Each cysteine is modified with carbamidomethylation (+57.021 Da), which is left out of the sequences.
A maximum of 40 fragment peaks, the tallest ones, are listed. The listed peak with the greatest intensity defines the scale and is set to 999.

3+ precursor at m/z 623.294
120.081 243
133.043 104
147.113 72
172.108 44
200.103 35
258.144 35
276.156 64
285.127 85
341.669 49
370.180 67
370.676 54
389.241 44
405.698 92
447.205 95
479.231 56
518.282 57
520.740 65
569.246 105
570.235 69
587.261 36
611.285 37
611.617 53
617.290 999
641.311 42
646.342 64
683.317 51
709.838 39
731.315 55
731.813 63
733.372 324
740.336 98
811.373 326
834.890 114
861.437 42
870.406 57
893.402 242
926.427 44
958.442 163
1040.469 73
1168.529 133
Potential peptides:
1. QASYHIGAFCSQEIEK	almost certain
Theoretical neutral mass: 1866.8570 Da; Intensity explained: 95%; Bond coverage: 13 of 15
Annotated peaks:
120.081 243 F immonium
133.043 104 C(cam) immonium
147.113 72 y1
172.108 44 a2
200.103 35 b2
258.144 35 y2-H2O
276.156 64 y2
285.127 85 b5-H2O^2
341.669 49 b6-H2O^2
370.180 67 b7-H2O^2
370.676 54 unassigned
389.241 44 y3
405.698 92 b8-H2O^2
447.205 95 y7^2
479.231 56 b9-H2O^2
518.282 57 y4
520.740 65 y8^2
569.246 105 b5-H2O
570.235 69 b5-NH3
587.261 36 b5
611.285 37 unassigned
611.617 53 unassigned
617.290 999 parent-H2O^3
641.311 42 y11^2
646.342 64 y5
683.317 51 b6-NH3
709.838 39 y12^2
731.315 55 b13-H2O^2
731.813 63 b13-NH3^2
733.372 324 y6
740.336 98 b7-NH3
811.373 326 b8-NH3
834.890 114 y14^2
861.437 42 unassigned
870.406 57 y15^2
893.402 242 y7
926.427 44 unassigned
958.442 163 b9-NH3
1040.469 73 y8
1168.529 133 y10

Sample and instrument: Recorded for this sample: run type: standard. Acquired with HCD fragmentation. The peptides are synthetic standards.